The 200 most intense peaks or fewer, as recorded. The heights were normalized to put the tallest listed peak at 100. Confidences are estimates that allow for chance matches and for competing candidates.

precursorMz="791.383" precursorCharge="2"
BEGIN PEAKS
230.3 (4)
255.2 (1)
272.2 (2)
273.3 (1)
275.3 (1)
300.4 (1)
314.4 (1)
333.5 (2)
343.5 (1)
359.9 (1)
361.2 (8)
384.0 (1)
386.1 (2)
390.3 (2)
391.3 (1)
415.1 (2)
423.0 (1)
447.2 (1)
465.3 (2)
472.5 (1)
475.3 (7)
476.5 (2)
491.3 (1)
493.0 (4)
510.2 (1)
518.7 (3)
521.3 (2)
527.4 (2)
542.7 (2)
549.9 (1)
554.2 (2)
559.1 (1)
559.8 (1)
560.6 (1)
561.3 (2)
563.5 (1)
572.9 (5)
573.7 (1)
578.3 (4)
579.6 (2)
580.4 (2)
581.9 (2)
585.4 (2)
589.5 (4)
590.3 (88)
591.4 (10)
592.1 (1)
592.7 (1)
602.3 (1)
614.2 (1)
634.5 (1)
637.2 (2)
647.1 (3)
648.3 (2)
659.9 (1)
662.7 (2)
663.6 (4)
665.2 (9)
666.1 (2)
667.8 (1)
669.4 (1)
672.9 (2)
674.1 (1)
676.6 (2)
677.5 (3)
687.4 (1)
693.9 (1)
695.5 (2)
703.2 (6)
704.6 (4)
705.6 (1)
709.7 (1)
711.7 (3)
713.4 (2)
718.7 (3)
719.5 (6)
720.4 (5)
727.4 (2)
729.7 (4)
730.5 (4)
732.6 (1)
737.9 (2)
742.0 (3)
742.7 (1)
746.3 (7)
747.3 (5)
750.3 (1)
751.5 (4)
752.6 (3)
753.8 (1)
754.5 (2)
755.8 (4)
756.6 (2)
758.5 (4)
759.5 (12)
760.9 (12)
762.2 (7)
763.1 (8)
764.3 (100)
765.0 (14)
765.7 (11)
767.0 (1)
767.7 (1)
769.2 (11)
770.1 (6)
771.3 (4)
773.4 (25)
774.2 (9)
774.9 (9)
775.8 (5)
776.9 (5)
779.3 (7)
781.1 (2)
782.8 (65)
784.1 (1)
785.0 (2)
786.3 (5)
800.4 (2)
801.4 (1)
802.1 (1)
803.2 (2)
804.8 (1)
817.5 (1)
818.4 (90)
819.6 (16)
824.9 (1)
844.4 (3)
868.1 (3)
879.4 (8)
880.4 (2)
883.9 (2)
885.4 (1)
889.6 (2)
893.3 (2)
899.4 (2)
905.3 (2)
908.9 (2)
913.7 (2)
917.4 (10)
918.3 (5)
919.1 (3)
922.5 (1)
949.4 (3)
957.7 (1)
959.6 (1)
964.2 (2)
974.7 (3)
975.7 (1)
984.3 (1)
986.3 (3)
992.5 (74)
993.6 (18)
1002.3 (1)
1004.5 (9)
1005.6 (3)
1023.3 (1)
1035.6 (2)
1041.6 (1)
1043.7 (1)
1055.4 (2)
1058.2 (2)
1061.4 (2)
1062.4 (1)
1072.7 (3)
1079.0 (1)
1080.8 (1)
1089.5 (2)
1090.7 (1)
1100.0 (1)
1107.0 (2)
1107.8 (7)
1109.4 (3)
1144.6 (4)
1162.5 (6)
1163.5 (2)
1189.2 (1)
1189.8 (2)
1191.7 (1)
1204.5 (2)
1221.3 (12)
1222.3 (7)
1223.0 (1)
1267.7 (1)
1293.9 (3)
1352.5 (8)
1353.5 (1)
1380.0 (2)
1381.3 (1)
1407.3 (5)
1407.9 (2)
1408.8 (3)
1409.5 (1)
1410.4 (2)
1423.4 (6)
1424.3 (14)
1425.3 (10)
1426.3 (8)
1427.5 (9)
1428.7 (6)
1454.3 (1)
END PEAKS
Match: [TMT6plex]-MNDIDVSGTMNR
Estimated probability: 99%
Chemical formula: C60[13C]4H109N18[15N]O23S2
Calculated monoisotopic mass: 1580.7490 Da
Backbone bonds with an ion: 8 of 11
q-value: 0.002
Protein: Heat shock 70 kDa protein 4 (Hspa4, Q61316)
Position in protein: 292-303
Organism: Mus musculus
Measured neutral mass: 1580.751 Da
Stretches of unproven order: G8-T9, M10-R12
Identified fragments:
361.2: b1
475.3: b2
476.5: b2 M+1
561.3: y5-NH3
578.3: y5
590.3: b3
591.4: b3 M+1
665.2: y6
666.1: y6 M+1
703.2: b4
746.3: y7-H2O
764.3: y7
782.8: precursor-H2O^2
818.4: b5
879.4: y8
880.4: y8 M+1
899.4: b6-H2O
917.4: b6
918.3: b6 M+1
992.5: y9
993.6: y9 M+1
1004.5: b7
1005.6: b7 M+1
1144.6: b9-H2O
1162.5: b9
1163.5: b9 M+1
1204.5: y11-NH3
1221.3: y11
1222.3: y11 M+1

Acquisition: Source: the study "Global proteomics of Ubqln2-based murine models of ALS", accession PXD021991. The study's record names Homo sapiens and Mus musculus. Sample conditions: material: hippocampus; tmt channels: Ubqln2 knockout and wild type littermates mixed; method: TMT10-plex SPS-MS3, Orbitrap Fusion; fraction: 2. For digestion, trypsin was used. The spectra were recorded with CID fragmentation. Expect fragment mass errors of up to 0.5 m/z.